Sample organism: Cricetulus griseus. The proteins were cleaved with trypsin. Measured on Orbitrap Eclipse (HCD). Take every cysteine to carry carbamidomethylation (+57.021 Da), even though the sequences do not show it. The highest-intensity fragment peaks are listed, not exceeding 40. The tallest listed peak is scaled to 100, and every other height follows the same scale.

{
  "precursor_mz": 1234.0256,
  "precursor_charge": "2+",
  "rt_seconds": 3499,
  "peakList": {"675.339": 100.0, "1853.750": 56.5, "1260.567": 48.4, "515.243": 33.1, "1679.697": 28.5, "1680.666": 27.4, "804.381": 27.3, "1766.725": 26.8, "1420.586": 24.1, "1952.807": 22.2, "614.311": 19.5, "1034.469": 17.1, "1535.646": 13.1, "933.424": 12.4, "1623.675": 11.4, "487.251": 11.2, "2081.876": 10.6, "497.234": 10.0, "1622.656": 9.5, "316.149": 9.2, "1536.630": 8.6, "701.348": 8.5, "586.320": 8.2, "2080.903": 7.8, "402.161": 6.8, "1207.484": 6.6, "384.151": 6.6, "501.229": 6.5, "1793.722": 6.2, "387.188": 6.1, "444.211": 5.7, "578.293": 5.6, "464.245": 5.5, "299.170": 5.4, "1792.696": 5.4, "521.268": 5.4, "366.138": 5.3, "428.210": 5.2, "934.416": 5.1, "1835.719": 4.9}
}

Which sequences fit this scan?
SDIAGAVSSGSDCPETEEPGGTTSR
Posterior probability: 0.99

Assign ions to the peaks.
299.170	internal AGAV
316.149	b3
387.188	b4
444.211	b5
464.245	y4
487.251	a6
497.234	b6-H2O
501.229	internal PGGTTS
515.243	b6
521.268	y5
578.293	y6
586.320	a7
614.311	b7
675.339	y7
701.348	b8
804.381	y8
933.424	y9
1034.469	y10
1207.484	b13
1260.567	y12
1420.586	y13
1535.646	y14
1622.656	y15
1679.697	y16
1766.725	y17
1792.696	b18
1835.719	y18-H2O
1853.750	y18
1952.807	y19
2080.903	y21

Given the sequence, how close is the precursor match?
By calculation the m/z is 1234.0299, which means an error of -3.5 ppm.